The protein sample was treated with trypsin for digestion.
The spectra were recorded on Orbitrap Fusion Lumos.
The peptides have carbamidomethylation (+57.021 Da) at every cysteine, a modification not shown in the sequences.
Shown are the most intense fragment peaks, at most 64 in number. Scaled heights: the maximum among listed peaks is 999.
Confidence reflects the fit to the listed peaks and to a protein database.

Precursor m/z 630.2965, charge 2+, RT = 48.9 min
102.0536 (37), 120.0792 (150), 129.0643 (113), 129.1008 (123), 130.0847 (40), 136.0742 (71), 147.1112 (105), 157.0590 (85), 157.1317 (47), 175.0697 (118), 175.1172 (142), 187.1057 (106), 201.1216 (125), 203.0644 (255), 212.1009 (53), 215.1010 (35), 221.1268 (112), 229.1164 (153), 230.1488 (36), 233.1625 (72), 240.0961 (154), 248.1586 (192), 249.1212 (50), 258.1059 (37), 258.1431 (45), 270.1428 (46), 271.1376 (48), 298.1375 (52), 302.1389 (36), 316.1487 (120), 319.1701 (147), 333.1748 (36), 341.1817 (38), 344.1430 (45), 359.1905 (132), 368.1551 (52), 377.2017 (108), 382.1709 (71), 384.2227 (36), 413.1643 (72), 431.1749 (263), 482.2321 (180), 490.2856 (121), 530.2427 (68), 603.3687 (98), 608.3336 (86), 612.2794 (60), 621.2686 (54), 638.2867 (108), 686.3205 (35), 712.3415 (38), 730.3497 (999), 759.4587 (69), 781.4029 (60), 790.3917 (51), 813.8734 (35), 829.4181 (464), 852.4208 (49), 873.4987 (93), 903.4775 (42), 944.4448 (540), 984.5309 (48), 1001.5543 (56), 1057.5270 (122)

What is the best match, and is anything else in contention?
SDLDVTFYGSR, 0.99

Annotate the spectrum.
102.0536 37 none
120.0792 150 imm(F)
129.0643 113 none
129.1008 123 none
130.0847 40 none
136.0742 71 imm(Y)
147.1112 105 none
157.0590 85 none
157.1317 47 none
175.0697 118 a(2)
175.1172 142 y(1)
187.1057 106 internal DV-28
201.1216 125 internal VT
203.0644 255 b(2)
212.1009 53 none
215.1010 35 internal DV
221.1268 112 internal TF-28
229.1164 153 internal DL
230.1488 36 none
233.1625 72 none
240.0961 154 none
248.1586 192 none
249.1212 50 internal TF
258.1059 37 none
258.1431 45 none
270.1428 46 none
271.1376 48 none
298.1375 52 b(3)-18
302.1389 36 y(3)-17
316.1487 120 b(3)
319.1701 147 y(3)
333.1748 36 none
341.1817 38 none
344.1430 45 internal DLD
359.1905 132 none
368.1551 52 none
377.2017 108 none
382.1709 71 none
384.2227 36 none
413.1643 72 b(4)-18
431.1749 263 b(4)
482.2321 180 y(4)
490.2856 121 none
530.2427 68 b(5)
603.3687 98 none
608.3336 86 none
612.2794 60 y(5)-17
621.2686 54 none
638.2867 108 none
686.3205 35 none
712.3415 38 y(6)-18
730.3497 999 y(6)
759.4587 69 none
781.4029 60 none
790.3917 51 none
813.8734 35 none
829.4181 464 y(7)
852.4208 49 none
873.4987 93 none
903.4775 42 none
944.4448 540 y(8)
984.5309 48 none
1001.5543 56 none
1057.5270 122 y(9)

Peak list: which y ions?
y1, y3, y4, y6, y7, y8 and y9.

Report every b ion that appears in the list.
b2, b3, b4 and b5.